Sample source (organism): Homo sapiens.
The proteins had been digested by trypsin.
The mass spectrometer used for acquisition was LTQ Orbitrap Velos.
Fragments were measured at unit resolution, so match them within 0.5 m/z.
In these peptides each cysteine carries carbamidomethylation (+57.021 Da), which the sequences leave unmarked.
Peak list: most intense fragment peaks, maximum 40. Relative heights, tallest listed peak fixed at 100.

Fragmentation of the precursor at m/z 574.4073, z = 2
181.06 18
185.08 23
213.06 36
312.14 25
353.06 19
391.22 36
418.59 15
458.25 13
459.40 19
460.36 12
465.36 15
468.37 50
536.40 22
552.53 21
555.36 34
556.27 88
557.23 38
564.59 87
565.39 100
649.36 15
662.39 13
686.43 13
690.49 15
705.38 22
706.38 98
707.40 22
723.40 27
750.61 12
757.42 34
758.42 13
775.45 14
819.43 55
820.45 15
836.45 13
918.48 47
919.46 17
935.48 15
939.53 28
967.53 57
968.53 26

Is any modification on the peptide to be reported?
Yes, the peptide carries a heavy SILAC label on R7 and a heavy SILAC label on R10.

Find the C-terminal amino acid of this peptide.
R (arginine).

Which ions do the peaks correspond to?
[(181.06, "y1"), (185.08, "a2"), (213.06, "b2"), (312.14, "b3"), (391.22, "y3"), (468.37, "y8^2"), (565.39, "p-H2O^2"), (649.36, "y5-NH3"), (705.38, "y6-H2O"), (706.38, "y6-NH3"), (707.40, "y6-NH3 M+1"), (723.40, "y6"), (757.42, "b7"), (758.42, "b7 M+1"), (819.43, "y7-NH3"), (820.45, "y7-NH3 M+1"), (836.45, "y7 or b8-H2O"), (935.48, "y8"), (967.53, "b9"), (968.53, "b9 M+1")]

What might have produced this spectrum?
LVVLGIR(+6.02)PIR(+6.02)
Confidence in the match: 99%

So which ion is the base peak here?
m/z 565.39 is p-H2O^2: the whole peptide after loss of water.

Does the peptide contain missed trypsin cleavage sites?
Count: 0.